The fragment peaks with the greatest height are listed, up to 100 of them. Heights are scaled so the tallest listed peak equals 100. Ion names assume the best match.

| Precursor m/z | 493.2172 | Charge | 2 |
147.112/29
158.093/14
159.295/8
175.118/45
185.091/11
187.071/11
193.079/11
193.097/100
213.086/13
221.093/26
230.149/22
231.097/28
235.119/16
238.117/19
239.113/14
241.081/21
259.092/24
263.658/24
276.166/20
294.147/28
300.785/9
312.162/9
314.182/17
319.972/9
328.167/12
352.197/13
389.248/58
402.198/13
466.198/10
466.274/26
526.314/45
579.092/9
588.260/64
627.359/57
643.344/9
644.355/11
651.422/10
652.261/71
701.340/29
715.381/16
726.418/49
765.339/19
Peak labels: 147.11 = y1 +K, 294.15 = y2 +M(+15.99), 466.20 = y4 +GD, 652.26 = y6 +GE, 765.34 = y7 +I, 221.09 = b2 +GY, 230.15 = y2-64, 402.20 = y4-64, 588.26 = y6-64, 193.10 = a2
Possible peptides:
  GYIGEGDM(+15.99)K	secure, 99%
Elemental formula: C41H64N10O16S | Theoretical neutral mass: 984.4222 Da | Explained intensity: 36% | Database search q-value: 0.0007 | Source protein: Acyl-coenzyme A thioesterase 8 (ACOT8, O14734) | Precursor neutral mass: 984.420 Da | Order taken from the database: G1-Y2, G4-E5, G6-D7

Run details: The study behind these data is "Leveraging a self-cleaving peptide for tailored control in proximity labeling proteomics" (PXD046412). organism=Homo sapiens. Sample conditions: material: cells; extract: streptavidin pull-down of biotinylated proteins. Proteins were proteolysed with trypsin. Source instrument: Q Exactive HF. Where isotope peaks gave a fragment's charge, it was converted to its singly charged m/z.